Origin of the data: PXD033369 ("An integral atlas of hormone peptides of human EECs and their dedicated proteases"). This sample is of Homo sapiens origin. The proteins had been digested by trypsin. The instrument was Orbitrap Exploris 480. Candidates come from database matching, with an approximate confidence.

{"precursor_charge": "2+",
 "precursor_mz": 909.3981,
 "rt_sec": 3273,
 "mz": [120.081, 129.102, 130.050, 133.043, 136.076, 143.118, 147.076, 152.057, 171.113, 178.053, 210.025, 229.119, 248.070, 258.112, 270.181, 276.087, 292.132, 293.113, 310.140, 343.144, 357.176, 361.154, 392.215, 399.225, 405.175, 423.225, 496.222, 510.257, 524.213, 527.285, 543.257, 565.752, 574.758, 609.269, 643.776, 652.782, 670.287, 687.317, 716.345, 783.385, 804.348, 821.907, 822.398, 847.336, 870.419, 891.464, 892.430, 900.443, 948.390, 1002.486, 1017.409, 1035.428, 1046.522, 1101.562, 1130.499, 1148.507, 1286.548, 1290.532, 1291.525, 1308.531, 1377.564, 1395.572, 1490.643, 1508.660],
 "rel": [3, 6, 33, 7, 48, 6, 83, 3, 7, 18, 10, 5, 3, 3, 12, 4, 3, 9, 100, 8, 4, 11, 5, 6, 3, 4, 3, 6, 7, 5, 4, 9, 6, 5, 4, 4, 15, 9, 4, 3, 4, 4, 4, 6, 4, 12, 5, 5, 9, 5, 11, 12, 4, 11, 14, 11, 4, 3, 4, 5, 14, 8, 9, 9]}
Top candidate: GIVEQC(cam)C(cam)TSIC(cam)SLYQ [near certain]
Modified residues: carbamidomethylation on C6, carbamidomethylation on C7 and carbamidomethylation on C11
Molecular formula: C74H120N20O27S3
Mass error: +1.2 ppm
Matched intensity: 75%
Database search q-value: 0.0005
Species: Homo sapiens
Measured neutral mass: 1816.782 Da
Specificity: one end was not made by the enzyme
Residues the ladder does not order: G1-I2
Fragment annotation: 147.08 = y1 +Q | 310.14 = y2 +Y | 423.23 = y3 +L | 510.26 = y4 +S | 670.29 = y5 +C(cam) | 1291.53 = y10 | 171.11 = b2 +GI | 270.18 = b3 +V | 399.23 = b4 +E | 527.29 = b5 +Q | 687.32 = b6 +C(cam) | 847.34 = b7 +C(cam) | 948.39 = b8 +T | 1035.43 = b9 +S | 1148.51 = b10 +I | 1308.53 = b11 +C(cam) | 1395.57 = b12 +S | 1508.66 = b13 +L | 130.05 = y1-NH3 | 292.13 = y2-H2O | 293.11 = y2-NH3 | 1017.41 = b9-H2O | 1130.50 = b10-H2O | 1290.53 = b11-H2O | 1377.56 = b12-H2O | 1490.64 = b13-H2O | 143.12 = a2 | 229.12 = int. VE | 248.07 = int. C(cam)S | 343.14 = int. SIC(cam)-H2O | 357.18 = int. VEQ | 361.15 = int. SIC(cam) | 133.04 = imm. C(cam) | 136.08 = imm. Y